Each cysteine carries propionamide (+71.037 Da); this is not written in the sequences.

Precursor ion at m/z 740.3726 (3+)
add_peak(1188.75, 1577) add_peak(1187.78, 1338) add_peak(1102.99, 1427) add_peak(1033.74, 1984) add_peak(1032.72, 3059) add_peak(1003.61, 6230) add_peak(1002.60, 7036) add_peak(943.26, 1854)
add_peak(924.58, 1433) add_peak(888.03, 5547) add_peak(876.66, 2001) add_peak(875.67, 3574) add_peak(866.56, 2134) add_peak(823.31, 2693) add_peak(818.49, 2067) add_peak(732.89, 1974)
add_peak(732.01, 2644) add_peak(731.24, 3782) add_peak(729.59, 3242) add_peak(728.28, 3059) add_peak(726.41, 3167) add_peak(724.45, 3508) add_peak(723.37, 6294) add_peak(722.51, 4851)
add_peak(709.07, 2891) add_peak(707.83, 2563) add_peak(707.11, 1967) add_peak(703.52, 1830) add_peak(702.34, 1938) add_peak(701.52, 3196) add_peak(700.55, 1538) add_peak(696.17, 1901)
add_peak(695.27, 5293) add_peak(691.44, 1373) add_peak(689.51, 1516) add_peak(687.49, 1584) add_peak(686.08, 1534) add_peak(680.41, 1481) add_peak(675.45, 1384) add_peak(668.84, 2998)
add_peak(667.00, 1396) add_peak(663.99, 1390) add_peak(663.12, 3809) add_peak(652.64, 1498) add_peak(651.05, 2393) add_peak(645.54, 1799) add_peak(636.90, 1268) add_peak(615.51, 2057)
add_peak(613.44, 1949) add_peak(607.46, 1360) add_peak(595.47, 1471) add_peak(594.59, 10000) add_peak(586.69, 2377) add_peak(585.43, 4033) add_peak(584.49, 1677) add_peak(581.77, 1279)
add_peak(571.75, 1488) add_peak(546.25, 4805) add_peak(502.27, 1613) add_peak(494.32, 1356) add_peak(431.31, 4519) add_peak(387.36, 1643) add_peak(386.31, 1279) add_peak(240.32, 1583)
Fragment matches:
645.54  y5
875.67  y7 +ET
546.25  y9^2 +SK
1187.78  y10 +P
594.59  y10^2
651.05  y11^2 +L
701.52  y12^2 +T
823.31  y14^2 +KN(+0.98)
1002.60  y17^2 +TEE
707.11  y18^3 +N
818.49  b7
1032.72  b9 +TL
386.31  y3-H2O
387.36  y3-NH3
675.45  a6
876.66  y7 13C
1033.74  b9 13C
Leading candidate: TNTEEKN(+0.98)TLPSKETIQQEK
Confidence: good, 90%
Molecular formula: C92H155N25O38
Protein match: Thymosin beta-15A (TMSB15A, P0CG34)
Taxon: Homo sapiens
Neutral mass: 2218.096 Da
Order taken from the database: T3-E5, K6-N7, S11-K12, E13-T14, I15-K19

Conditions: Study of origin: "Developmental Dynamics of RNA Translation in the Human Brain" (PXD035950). The sample analysed here came from Homo sapiens. The sample: material: neurons. enzyme=trypsin. Instrument and fragmentation method: LTQ Orbitrap Velos, CID. Fragments were measured at unit resolution, so match them within 0.5 m/z.